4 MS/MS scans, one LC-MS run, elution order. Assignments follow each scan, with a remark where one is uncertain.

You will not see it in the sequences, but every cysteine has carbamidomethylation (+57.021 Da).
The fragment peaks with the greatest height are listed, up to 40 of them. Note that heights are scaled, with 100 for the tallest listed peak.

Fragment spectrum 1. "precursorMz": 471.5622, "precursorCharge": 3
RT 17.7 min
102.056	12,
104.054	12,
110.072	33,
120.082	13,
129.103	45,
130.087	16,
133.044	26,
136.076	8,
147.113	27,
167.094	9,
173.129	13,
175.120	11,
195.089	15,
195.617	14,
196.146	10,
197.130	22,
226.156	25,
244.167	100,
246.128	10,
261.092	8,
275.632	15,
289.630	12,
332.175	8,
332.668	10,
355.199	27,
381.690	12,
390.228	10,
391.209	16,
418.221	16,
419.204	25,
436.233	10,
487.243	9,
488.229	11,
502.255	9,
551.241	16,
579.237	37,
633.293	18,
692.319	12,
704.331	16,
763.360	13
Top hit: QLGHCLAMEEPK
Probability: 0.99
Theoretical neutral mass: 1411.6588 Da | Organism: Homo sapiens | Measured neutral mass: 1411.665 Da
Ion assignments:
102.056	12 [Imm-E],
104.054	12 [Imm-M],
110.072	33 [Imm-H],
120.082	13 [none],
129.103	45 [y1-H2O],
130.087	16 [y1-NH3],
133.044	26 [Imm-C(cam)],
136.076	8 [none],
147.113	27 [y1],
167.094	9 [internal-GH-CO],
173.129	13 [none],
175.120	11 [none],
195.089	15 [internal-GH],
195.617	14 [none],
196.146	10 [none],
197.130	22 [none],
226.156	25 [y2-H2O],
244.167	100 [y2],
246.128	10 [none],
261.092	8 [internal-ME],
275.632	15 [none],
289.630	12 [b5-H2O²⁺],
332.175	8 [none],
332.668	10 [none],
355.199	27 [y3-H2O],
381.690	12 [b7-H2O²⁺],
390.228	10 [none],
391.209	16 [none],
418.221	16 [b4-H2O],
419.204	25 [b4-NH3],
436.233	10 [b4],
487.243	9 [none],
488.229	11 [none],
502.255	9 [y4],
551.241	16 [none],
579.237	37 [b5-NH3],
633.293	18 [y5],
692.319	12 [b6-NH3],
704.331	16 [y6],
763.360	13 [b7-NH3]

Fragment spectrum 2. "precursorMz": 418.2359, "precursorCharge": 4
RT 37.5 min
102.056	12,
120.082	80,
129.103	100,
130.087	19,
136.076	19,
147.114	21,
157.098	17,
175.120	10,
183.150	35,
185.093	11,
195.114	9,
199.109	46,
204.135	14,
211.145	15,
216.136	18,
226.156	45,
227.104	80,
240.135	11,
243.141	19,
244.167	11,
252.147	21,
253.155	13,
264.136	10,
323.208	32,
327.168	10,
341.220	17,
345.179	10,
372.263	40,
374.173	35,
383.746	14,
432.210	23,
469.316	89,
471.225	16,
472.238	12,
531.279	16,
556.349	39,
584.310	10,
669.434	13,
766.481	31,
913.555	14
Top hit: SKESVPEFPLSPPKK
Probability: 0.99
Theoretical neutral mass: 1668.9087 Da | Organism: Homo sapiens | Measured neutral mass: 1668.914 Da
Ion assignments:
102.056	12 [Imm-E],
120.082	80 [Imm-F],
129.103	100 [y1-H2O],
130.087	19 [y1-NH3],
136.076	19 [none],
147.114	21 [y1],
157.098	17 [internal-SP-CO],
175.120	10 [none],
183.150	35 [internal-PL-CO],
185.093	11 [internal-SP],
195.114	9 [internal-PP],
199.109	46 [b2-NH3],
204.135	14 [none],
211.145	15 [internal-PL],
216.136	18 [b2],
226.156	45 [internal-PK],
227.104	80 [internal-PE],
240.135	11 [none],
243.141	19 [none],
244.167	11 [none],
252.147	21 [none],
253.155	13 [none],
264.136	10 [none],
323.208	32 [internal-PPK],
327.168	10 [b3-H2O],
341.220	17 [none],
345.179	10 [b3],
372.263	40 [y3],
374.173	35 [internal-PEF],
383.746	14 [y7²⁺],
432.210	23 [b4],
469.316	89 [y4],
471.225	16 [internal-PEFP],
472.238	12 [none],
531.279	16 [b5],
556.349	39 [y5],
584.310	10 [internal-PEFPL],
669.434	13 [y6],
766.481	31 [y7],
913.555	14 [y8]

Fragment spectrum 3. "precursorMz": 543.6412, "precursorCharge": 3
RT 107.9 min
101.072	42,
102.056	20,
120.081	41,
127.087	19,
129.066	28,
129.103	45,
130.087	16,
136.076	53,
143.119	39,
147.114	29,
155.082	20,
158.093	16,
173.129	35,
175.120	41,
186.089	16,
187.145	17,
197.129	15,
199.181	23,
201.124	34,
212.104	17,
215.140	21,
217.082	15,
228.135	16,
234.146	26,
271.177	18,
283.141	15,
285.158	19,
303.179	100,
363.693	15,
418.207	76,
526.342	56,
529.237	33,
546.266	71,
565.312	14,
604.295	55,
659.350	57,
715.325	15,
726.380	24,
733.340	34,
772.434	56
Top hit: QATLTQTLLIQN[Deamidated]GAR
Probability: 0.90
Theoretical neutral mass: 1627.8893 Da | Organism: Homo sapiens | Measured neutral mass: 1627.902 Da
Ion assignments:
101.072	42 [a1],
102.056	20 [none],
120.081	41 [none],
127.087	19 [none],
129.066	28 [internal-GA],
129.103	45 [none],
130.087	16 [none],
136.076	53 [none],
143.119	39 [none],
147.114	29 [none],
155.082	20 [none],
158.093	16 [y1-NH3],
173.129	35 [none],
175.120	41 [y1],
186.089	16 [none],
187.145	17 [internal-TL-CO],
197.129	15 [internal-TL-H2O],
199.181	23 [none],
201.124	34 [none],
212.104	17 [none],
215.140	21 [internal-TL],
217.082	15 [none],
228.135	16 [none],
234.146	26 [none],
271.177	18 [none],
283.141	15 [b3-H2O],
285.158	19 [none],
303.179	100 [y3],
363.693	15 [none],
418.207	76 [y4],
526.342	56 [none],
529.237	33 [y5-NH3],
546.266	71 [y5],
565.312	14 [none],
604.295	55 [none],
659.350	57 [y6],
715.325	15 [none],
726.380	24 [b7-H2O],
733.340	34 [none],
772.434	56 [y7]

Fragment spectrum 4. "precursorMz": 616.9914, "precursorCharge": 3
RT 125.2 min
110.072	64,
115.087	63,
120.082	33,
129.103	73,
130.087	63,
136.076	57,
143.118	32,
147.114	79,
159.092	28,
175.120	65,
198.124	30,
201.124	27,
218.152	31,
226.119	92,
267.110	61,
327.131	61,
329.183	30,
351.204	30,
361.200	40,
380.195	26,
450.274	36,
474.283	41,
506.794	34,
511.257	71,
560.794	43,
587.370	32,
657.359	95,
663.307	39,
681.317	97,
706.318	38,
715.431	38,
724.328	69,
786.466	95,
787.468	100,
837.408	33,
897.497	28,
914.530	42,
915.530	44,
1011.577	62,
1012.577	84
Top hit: HEIEGTGLPQAQLLWR via the M+1 peak
Probability: 0.55
Other possibilities: HEIEGTGLPQ[Deamidated]AQLLWR (prob. 0.35)
A deamidated peptide is hard to tell from a heavier isotope of the unmodified one.
Organism: Homo sapiens | Measured neutral mass: 1847.952 Da (M+1 peak)
Ion assignments for the first candidate:
110.072	64 [Imm-H],
115.087	63 [none],
120.082	33 [none],
129.103	73 [none],
130.087	63 [none],
136.076	57 [none],
143.118	32 [none],
147.114	79 [none],
159.092	28 [Imm-W],
175.120	65 [y1],
198.124	30 [none],
201.124	27 [none],
218.152	31 [none],
226.119	92 [none],
267.110	61 [b2],
327.131	61 [none],
329.183	30 [internal-GTGL],
351.204	30 [none],
361.200	40 [y2],
380.195	26 [b3],
450.274	36 [none],
474.283	41 [y3],
506.794	34 [none],
511.257	71 [none],
560.794	43 [none],
587.370	32 [y4],
657.359	95 [none],
663.307	39 [none],
681.317	97 [none],
706.318	38 [b7-H2O],
715.431	38 [y5],
724.328	69 [b7],
786.466	95 [y6],
787.468	100 [y6 M+1],
837.408	33 [b8],
897.497	28 [y7-NH3],
914.530	42 [y7],
915.530	44 [y7 M+1],
1011.577	62 [y8],
1012.577	84 [y8 M+1]

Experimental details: Source organism: Homo sapiens. Experimental condition: strain: HUVEC (primary human umbilical vein endothelial cells); material: endothelial cells; extract: cytoplasmic protein fraction; treatment: untreated control; method: Q Exactive, data-dependent acquisition, label-free. enzyme=trypsin. Fragmentation mode: HCD.